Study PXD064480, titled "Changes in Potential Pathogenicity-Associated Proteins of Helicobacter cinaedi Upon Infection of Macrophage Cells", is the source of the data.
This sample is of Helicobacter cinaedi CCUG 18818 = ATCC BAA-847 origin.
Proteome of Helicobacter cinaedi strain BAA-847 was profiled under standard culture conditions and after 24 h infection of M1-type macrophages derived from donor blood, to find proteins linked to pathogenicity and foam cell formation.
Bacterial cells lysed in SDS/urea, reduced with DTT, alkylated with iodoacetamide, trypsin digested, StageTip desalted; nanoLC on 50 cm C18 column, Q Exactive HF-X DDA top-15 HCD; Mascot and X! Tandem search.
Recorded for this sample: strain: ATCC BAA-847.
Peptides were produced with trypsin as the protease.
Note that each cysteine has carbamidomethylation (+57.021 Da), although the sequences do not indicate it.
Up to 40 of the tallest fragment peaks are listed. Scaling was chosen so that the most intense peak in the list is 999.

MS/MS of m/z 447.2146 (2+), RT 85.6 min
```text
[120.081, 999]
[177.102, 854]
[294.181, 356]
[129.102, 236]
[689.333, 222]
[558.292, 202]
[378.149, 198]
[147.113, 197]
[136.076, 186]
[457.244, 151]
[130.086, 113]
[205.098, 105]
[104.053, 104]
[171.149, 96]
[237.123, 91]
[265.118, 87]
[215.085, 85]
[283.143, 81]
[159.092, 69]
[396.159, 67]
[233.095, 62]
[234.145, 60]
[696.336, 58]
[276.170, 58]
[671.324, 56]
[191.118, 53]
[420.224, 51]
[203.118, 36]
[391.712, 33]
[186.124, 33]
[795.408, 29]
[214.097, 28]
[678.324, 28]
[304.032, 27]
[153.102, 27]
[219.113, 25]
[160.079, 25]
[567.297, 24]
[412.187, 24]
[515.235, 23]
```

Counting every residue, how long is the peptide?
7 amino acid residues.

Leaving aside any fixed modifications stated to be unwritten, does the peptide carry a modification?
No modifications to list.

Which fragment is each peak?
- y1, 147.113
- y2, 294.181
- y3, 457.244
- y4, 558.292
- y5, 689.333
- b2, 205.098
- y1-H2O, 129.102
- y1-NH3, 130.086
- y2-H2O, 276.170
- y5-H2O, 671.324
- a2, 177.102
- internal-MT-H2O, 215.085
- internal-MT, 233.095
- internal-TY-CO, 237.123
- internal-TY, 265.118
- internal-MTY-H2O, 378.149
- internal-MTY, 396.159
- internal-TYF, 412.187
- imm(M), 104.053
- imm(F), 120.081
- imm(Y), 136.076

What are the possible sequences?
1) GFMTYFK | 99%

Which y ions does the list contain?
y1, y2, y3, y4 and y5.